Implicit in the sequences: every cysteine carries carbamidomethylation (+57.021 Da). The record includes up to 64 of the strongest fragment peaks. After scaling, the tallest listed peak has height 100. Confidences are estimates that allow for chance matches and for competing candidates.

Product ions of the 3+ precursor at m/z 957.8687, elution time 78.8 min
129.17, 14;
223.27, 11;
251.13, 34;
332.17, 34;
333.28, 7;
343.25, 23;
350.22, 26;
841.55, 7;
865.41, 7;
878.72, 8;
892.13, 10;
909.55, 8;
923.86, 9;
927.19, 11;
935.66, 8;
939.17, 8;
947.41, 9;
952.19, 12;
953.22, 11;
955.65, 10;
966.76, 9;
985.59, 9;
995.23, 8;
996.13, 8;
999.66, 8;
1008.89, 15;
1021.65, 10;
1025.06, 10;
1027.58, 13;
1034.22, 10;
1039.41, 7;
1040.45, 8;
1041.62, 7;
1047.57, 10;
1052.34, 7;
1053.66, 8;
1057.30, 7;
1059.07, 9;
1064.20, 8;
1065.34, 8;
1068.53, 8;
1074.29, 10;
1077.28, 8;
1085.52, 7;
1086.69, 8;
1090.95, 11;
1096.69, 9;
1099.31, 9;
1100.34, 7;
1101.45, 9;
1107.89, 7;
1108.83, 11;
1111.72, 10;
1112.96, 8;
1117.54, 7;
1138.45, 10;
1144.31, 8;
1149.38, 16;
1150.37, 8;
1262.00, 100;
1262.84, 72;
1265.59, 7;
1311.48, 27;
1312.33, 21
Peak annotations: y3+ 343.25; y11+ 999.66; y22++ 1149.38; y25++ 1262.00; y26++ 1311.48; b2+ 251.13; b3+ 350.22; b19++ 1008.89; b21++ 1101.45; b25++ 1265.59; b27+++ 909.55; y1-H2O+ 129.17; b3-H2O+ 332.17; a2+ 223.27; prec-H2O+++ 952.19
Candidates, best first:
1. HLVPGAPFLLQALVREMSGSPASGIPVK (90%)
Calculated mass: 2870.5841 Da
Cleavages seen: 8 of 27
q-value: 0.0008

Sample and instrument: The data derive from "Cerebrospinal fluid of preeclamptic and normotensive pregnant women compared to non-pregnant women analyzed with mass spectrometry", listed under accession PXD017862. The analysed material came from Homo sapiens. Recorded for this sample: material: cerebrospinal fluid. Digestion of the proteins employed trypsin. Instrument: Orbitrap Fusion Lumos, HCD. Expect fragment mass errors of up to 0.5 m/z.